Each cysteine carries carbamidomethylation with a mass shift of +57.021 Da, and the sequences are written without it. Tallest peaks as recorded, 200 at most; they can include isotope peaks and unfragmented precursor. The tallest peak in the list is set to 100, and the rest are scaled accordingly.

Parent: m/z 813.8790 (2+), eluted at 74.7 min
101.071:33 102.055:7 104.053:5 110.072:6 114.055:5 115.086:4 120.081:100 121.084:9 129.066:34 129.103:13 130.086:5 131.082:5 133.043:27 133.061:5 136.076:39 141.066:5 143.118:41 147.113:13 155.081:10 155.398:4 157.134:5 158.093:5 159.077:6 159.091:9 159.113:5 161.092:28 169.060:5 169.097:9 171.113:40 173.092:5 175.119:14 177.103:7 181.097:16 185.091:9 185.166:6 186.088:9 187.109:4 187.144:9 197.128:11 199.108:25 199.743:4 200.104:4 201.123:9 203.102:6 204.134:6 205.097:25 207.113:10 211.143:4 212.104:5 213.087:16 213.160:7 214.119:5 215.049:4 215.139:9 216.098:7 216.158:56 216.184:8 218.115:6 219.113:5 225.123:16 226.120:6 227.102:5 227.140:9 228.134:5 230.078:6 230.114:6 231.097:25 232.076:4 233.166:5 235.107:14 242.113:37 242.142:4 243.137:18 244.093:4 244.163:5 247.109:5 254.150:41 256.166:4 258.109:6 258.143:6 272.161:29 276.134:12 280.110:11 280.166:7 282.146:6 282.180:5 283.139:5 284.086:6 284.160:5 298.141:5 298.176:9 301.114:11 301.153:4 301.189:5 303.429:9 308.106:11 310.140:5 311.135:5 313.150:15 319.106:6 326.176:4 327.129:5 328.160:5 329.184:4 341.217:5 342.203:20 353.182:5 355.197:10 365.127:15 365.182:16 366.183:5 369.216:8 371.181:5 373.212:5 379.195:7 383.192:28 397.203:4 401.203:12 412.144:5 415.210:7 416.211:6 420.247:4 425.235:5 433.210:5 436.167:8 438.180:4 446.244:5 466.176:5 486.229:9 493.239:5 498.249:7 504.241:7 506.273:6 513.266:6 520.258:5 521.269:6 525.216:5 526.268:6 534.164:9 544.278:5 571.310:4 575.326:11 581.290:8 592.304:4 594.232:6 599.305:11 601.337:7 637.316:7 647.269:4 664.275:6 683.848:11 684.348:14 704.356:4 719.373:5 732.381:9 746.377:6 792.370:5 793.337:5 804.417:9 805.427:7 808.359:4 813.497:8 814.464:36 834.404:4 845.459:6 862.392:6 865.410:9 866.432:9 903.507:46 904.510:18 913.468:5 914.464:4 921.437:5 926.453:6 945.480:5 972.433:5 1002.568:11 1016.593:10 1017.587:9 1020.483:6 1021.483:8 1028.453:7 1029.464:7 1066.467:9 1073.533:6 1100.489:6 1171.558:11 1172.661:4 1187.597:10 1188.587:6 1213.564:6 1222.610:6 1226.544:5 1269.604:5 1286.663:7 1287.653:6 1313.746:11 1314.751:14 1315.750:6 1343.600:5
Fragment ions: 102.055 immonium E | 120.081 immonium F | 121.084 immonium F 13C | 133.043 immonium C(cam) | 143.118 a2 | 161.092 y2 | 171.113 b2 | 200.104 y3-H2O | 218.115 y3 | 244.163 a3 | 254.150 b3-H2O | 272.161 b3 | 276.134 internal FGA | 319.106 internal SAC | 365.127 internal CFG | 365.182 y4 | 366.183 y4 13C | 373.212 a4 | 383.192 b4-H2O | 401.203 b4 | 433.210 internal PTFS | 436.167 internal ACFG | 466.176 internal FSAC | 525.216 y5 | 544.278 internal PTPTF | 571.310 a6 | 581.290 b6-H2O | 599.305 b6 | 664.275 internal PTFSAC | 926.453 b9-H2O | 1028.453 y10 | 1029.464 y10 13C | 1226.544 y12
Possible identities:
1. GITEPTPTFSACFGAA (confidence 99%)
Modifications: only the fixed ones; Elemental formula: C72H107N17O24S; Calculated mass: 1625.7396 Da; Precursor error: +2.4 ppm; Intensity explained: 26%; Bond coverage: 8 of 15; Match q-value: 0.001; Neutral mass: 1625.743 Da; Order not shown by the fragments: G1-I2, P5-T6, P7-A11

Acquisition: Enzyme: trypsin. Fragmentation type: HCD.